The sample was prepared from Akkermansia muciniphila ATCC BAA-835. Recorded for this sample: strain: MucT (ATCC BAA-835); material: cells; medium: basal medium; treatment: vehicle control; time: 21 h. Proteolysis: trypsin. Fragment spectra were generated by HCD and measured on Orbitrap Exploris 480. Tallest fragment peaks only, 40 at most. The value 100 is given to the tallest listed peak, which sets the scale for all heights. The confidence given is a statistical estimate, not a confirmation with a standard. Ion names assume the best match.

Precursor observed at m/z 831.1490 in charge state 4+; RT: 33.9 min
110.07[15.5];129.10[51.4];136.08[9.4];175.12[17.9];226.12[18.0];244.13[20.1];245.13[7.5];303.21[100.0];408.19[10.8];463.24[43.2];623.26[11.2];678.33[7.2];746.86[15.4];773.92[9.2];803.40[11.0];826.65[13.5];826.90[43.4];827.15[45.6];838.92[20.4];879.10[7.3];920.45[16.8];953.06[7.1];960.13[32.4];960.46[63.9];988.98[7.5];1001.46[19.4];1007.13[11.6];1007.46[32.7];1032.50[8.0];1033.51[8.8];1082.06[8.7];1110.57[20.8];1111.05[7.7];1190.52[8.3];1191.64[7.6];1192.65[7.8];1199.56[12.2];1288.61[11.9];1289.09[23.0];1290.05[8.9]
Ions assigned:
imm(H) 110.07
imm(Y) 136.08
y1 175.12
int. DK 244.13
int. PF 245.13
y2 303.21
int. PFY 408.19
y7²⁺ 463.24
y11²⁺ 678.33
y12²⁺ 746.86
y13²⁺ 803.40
parent-H2O⁴⁺ 826.65
parent-NH3⁴⁺ 826.90
parent-NH3⁴⁺ iso1 827.15
y14²⁺ 838.92
y15²⁺ 920.45
y23³⁺ 960.13
y23³⁺ iso1 960.46
y16²⁺ 988.98
b25³⁺ 1007.13
b25³⁺ iso1 1007.46
y17²⁺ 1032.50
Best candidate: EADKPFYLYMSHYAIHAPFDMRGYDKR
How sure: 0.90
Chemical formula: C153H217N39O41S2; Mass error: +4.0 ppm; Explained intensity: 69%; Protein's organism: Akkermansia muciniphila; Neutral mass: 3320.567 Da